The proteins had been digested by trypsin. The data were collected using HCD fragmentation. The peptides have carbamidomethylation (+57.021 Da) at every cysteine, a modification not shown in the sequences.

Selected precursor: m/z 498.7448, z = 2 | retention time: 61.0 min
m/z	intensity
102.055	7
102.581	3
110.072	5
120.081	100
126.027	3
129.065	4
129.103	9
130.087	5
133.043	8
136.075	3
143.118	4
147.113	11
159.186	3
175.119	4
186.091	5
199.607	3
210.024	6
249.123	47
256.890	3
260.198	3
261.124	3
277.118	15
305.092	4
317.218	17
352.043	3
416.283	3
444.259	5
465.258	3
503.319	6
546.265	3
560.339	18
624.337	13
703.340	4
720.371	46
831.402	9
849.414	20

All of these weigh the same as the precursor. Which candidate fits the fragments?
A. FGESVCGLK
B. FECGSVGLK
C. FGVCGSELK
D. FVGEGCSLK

(B)
How many b and y ions match? 4 for A, 9 for B, 3 for C and 3 for D.

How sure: almost certain, 99%
Peak labels: y1 147.113, y2 260.198, y3 317.218, y4 416.283, y5 503.319, y6 560.339, y7 720.371, y8 849.414, b2 277.118, y1-18 129.103, y1-17 130.087, y7-17 703.340, y8-18 831.402, a2 249.123, int. CGS 305.092, imm(E) 102.055, imm(F) 120.081, imm(C(cam)) 133.043